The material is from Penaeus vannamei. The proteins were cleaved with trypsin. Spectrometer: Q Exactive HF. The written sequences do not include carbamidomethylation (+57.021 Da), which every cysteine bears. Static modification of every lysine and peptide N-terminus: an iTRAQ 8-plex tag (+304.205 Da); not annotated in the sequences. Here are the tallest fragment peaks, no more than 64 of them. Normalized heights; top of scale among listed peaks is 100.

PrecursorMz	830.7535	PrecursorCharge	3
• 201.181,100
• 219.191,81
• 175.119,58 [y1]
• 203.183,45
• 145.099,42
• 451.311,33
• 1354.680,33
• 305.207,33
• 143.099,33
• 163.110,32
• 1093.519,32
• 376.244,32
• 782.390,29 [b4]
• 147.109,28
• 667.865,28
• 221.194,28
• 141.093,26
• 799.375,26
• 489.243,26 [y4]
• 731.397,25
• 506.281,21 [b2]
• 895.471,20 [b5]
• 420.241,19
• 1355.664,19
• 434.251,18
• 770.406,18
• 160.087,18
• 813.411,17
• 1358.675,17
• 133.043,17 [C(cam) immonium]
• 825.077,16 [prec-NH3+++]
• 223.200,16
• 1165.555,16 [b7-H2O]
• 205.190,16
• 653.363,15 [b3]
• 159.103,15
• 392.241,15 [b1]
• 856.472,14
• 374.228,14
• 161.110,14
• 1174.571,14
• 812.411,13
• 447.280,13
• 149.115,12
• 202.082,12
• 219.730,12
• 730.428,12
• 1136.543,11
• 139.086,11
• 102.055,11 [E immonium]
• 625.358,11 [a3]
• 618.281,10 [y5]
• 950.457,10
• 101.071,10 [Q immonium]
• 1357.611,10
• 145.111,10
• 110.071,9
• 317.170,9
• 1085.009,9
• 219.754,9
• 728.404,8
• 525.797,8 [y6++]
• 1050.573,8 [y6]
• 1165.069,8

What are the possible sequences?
{"SNFELCQQEKENAER": "confident, 99%"}